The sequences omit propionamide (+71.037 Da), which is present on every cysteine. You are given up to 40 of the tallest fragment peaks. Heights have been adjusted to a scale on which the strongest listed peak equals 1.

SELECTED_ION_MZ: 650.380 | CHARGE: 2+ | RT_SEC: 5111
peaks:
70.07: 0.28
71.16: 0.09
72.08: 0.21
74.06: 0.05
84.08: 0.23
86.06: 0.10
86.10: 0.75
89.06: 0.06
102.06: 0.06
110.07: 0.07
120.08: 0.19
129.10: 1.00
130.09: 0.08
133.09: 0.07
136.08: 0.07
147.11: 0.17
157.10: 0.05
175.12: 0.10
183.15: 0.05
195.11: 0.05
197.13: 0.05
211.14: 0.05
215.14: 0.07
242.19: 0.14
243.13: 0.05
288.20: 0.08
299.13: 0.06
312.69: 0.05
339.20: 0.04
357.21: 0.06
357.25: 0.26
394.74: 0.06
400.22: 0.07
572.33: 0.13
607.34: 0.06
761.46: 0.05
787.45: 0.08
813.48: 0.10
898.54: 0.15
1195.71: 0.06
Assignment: [Carbamyl]-IKDLSTIEPLK
Assignment confidence: about even, 45%
Next best: [Carbamyl]-LKDISTLEPLK (about even, 45%)
Mass alone cannot separate the I and L versions.
Measured neutral mass: 1298.745 Da
Fragment ions (top candidate): y(1) 147.11; y(3) 357.25; y(10)^2+ 572.33; b(1) 157.10; b(3) 400.22; y(1)-17 130.09; y(2)-18 242.19; a(1) 129.10; int. PL-28 183.15; int. TI-18 197.13; int. PL 211.14; int. TI 215.14; int. IE 243.13; int. KDL 357.21; immonium P 70.07; immonium T 74.06; immonium K-17 84.08; immonium L/I 86.10; immonium E 102.06

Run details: Sample organism: Homo sapiens. Sample details: strain: SH-SY5Y; material: cell lysate tryptic digest (pooled, untreated cells); treatment: tyrosinase conversion; dose: tyrosinase:peptide 1:1. Digestion of the proteins employed trypsin. Instrument for these spectra: Q Exactive.